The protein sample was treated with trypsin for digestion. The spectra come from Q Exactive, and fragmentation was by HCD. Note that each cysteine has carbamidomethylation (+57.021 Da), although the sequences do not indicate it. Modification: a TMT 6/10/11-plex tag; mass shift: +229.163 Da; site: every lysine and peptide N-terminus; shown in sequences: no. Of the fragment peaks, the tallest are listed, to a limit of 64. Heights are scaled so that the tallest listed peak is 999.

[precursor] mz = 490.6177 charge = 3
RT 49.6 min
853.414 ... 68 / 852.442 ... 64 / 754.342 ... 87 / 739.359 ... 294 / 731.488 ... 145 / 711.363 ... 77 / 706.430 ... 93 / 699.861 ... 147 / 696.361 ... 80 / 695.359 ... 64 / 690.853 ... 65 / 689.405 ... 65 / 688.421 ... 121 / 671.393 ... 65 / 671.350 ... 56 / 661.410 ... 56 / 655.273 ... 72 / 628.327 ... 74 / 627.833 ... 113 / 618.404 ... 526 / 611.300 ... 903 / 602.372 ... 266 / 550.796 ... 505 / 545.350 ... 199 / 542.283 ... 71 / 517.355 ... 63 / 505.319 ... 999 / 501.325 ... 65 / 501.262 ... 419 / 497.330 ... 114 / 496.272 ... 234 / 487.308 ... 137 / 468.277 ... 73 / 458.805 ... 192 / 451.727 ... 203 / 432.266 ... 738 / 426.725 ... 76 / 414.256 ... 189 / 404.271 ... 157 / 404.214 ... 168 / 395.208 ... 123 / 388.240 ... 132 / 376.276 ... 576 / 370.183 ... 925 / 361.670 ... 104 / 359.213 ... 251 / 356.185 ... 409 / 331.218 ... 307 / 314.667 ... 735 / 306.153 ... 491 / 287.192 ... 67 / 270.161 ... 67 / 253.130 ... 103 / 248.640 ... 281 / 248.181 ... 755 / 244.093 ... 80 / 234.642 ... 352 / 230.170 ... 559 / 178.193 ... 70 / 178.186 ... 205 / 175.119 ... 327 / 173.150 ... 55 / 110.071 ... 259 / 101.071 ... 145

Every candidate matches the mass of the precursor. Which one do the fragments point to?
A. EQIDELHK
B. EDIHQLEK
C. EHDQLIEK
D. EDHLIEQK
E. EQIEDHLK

C

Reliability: secure, 99%
Fragment assignments:
376.276 y1
505.319 y2
618.404 y3
731.488 y4
359.213 b1
496.272 b2
248.640 b2^2
611.300 b3
306.153 b3^2
739.359 b4
370.183 b4^2
852.442 b5
426.725 b5^2
487.308 y2-18
361.670 b4-17^2
331.218 a1
468.277 a2
711.363 a4
244.093 int DQ
101.071 imm Q
110.071 imm H
230.170 tag ion